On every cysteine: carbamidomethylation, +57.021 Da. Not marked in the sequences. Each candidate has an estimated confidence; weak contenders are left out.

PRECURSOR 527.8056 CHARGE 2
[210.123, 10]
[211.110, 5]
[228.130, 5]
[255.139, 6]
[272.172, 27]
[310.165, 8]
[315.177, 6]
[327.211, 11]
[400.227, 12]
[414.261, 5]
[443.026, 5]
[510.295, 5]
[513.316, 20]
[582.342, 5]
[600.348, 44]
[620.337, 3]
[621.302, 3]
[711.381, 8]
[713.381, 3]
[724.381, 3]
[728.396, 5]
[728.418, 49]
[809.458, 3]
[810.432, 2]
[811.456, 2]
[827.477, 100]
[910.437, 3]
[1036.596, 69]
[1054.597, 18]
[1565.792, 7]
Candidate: QVVQSIQPR
Probability: 0.99
PTMs: none; Chemical formula: C45H79N15O14; Share of listed intensity explained: 58%; Bonds covered: 6 of 8; Observed mass: 1053.597 Da; Order taken from the database: Q1-V2, P8-R9
Ions assigned: 827.48 is y7, 600.35 is y5, 272.17 is y2, 513.32 is y4, 1054.60 is precursor, 400.23 is y3, 210.12 is b2-H2O, 711.38 is y6-NH3, 211.11 is b2-NH3, 228.13 is b2, 582.34 is y5-H2O, 728.40 is y6, 809.46 is y7-H2O, 810.43 is y7-NH3

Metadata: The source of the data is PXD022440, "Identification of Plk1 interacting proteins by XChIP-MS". The sample under study is from Xenopus laevis. Recorded for this sample: material: chromatin immunoprecipitate from sperm nuclei replicated in egg extract; extract: formaldehyde cross-linked chromatin immunoprecipitation, in-gel tryptic digest. Enzyme used for proteolysis: trypsin. Note that the instrument was TripleTOF 4600.